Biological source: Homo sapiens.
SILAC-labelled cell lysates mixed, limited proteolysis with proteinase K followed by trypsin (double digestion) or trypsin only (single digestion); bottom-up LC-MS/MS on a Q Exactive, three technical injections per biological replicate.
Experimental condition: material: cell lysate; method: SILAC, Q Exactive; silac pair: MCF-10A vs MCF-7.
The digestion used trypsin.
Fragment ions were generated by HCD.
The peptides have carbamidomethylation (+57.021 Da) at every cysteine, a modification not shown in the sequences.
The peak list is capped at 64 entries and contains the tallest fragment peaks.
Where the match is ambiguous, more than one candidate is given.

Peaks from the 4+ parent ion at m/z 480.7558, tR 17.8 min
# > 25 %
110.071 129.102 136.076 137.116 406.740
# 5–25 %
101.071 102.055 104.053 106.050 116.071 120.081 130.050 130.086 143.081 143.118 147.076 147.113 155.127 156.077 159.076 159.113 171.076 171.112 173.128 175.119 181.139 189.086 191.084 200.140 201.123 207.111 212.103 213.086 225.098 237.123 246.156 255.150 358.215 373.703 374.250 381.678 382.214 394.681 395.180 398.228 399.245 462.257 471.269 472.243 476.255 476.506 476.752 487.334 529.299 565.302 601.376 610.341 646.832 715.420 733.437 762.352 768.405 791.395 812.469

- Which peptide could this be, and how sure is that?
  RNKQTYSTEPNNLKAR (confidence 99%)

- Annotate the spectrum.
  * 101.071 = immonium Q
* 102.055 = immonium E
* 136.076 = immonium Y
* 175.119 = y(1)
* 246.156 = y(2)
* 255.150 = b(4)-H2O++
* 358.215 = y(6)++
* 374.250 = y(3)
* 398.228 = y(7)-NH3++
* 399.245 = b(3)
* 406.740 = y(7)++
* 462.257 = y(8)-H2O++
* 476.255 = prec-H2O++++
* 476.506 = prec-H2O++++ isotope
* 476.752 = prec-H2O++++ 2nd isotope
* 487.334 = y(4)
* 565.302 = y(10)++
* 601.376 = y(5)
* 610.341 = b(5)-H2O
* 646.832 = y(11)++
* 715.420 = y(6)
* 812.469 = y(7)

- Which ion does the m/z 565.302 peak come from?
  The ion y(10)++ accounts for m/z 565.302: the last 10 residues (STEPNNLKAR), charge 2+.